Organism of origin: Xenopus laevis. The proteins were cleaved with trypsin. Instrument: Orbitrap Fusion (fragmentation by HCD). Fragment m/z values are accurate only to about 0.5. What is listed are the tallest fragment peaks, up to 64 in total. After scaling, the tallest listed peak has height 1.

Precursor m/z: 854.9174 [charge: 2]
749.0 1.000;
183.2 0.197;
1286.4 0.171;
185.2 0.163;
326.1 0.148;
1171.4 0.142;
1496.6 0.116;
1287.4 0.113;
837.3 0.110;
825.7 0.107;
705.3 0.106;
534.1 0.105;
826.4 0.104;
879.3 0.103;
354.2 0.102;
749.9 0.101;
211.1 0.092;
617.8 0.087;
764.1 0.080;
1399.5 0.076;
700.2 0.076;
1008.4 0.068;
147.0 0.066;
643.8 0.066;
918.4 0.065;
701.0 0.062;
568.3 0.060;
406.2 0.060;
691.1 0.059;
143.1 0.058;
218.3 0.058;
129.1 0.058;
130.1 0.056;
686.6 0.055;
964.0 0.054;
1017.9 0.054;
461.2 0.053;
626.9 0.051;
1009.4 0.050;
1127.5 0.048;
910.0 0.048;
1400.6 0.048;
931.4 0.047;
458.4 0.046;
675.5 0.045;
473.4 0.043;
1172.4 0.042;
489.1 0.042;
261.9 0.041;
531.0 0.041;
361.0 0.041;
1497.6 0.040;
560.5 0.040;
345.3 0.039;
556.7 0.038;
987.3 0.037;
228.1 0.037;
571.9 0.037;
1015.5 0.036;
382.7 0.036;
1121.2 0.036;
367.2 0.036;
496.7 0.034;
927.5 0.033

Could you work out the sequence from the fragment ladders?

Precursor (2+) at m/z 854.9174: neutral mass 1707.820 Da.

y series (read from the C-terminus; start 19.018, water plus a proton):
y1 147.0: +128.0 = K/Q
y? 534.1: +387.1 = a stretch that the mass alone does not identify
y? 764.1: +230.0 = a gap that could be D + D, or E + T, or M + V
y? 879.3: +115.2 = D
y? 1008.4: +129.1 = E
y? 1171.4: +163.0 = Y
y? 1286.4: +115.0 = D
y? 1399.5: +113.1 = L/I
y? 1496.6: +97.1 = P
Subtract the last y ion from the whole peptide (MH+): 212.2 = a gap that could be D + P, or L/I + V

So far the sequence reads {212.2}PLDYED{230.0}{387.1}(K/Q), with masses in place of the unread parts. Each L may be isoleucine.

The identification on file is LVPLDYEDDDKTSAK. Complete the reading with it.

- LV: calculated 212.152, observed 212.2
- DD: calculated 230.054, observed 230.0
- KTSA: calculated 387.212, observed 387.1
Calculated mass 1707.820 Da; observed 1707.820 Da.

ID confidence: near certain
Peak assignments: y_1-H2O+ 129.1, y_1+ 147.0, a_2+ 185.2, y_7++ 382.7, y_5+ 534.1, y_12++ 700.2, y_13++ 749.0, y_7+ 764.1, y_8+ 879.3, b_8-H2O+ 927.5, y_9+ 1008.4, y_9+ 13C 1009.4, y_10+ 1171.4, y_10+ 13C 1172.4, y_11+ 1286.4, y_11+ 13C 1287.4, y_12+ 1399.5, y_12+ 13C 1400.6, y_13+ 1496.6, y_13+ 13C 1497.6